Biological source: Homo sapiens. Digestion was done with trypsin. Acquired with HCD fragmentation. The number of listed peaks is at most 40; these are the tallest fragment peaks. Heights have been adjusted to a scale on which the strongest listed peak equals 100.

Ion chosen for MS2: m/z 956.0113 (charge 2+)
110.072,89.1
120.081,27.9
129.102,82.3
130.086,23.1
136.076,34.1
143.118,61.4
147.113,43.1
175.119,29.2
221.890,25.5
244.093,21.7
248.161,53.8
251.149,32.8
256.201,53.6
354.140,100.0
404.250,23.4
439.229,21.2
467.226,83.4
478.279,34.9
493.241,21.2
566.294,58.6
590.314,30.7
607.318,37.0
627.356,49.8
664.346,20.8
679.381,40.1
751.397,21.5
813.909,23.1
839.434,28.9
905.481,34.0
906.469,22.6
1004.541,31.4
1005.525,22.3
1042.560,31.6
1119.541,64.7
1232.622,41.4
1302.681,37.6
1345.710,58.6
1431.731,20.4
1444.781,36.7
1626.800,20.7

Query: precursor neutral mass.
(m/z − 1.00728) × 2 = 1910.008 Da.

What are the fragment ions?
y_1 +K = 147.113, y_6 = 751.397, y_10 = 1119.541, y_11 +L = 1232.622, y_12 +L = 1345.710, y_13 +V = 1444.781, y_16²⁺ +DHL = 905.481, b_3 +TDH = 354.140, b_4 +L = 467.226, b_5 +V = 566.294, b_6 +L = 679.381, y_1-H2O = 129.102, y_1-NH3 = 130.086, y_12-H2O²⁺ = 664.346, b_10-H2O = 1005.525, a_4 = 439.229, int HL = 251.149, imm. H = 110.072, imm. F = 120.081

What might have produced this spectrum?
TDHLVLLGSSHSQEFLK [0.90]

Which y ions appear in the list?
y1, y6, y10, y11, y12, y13 and y16.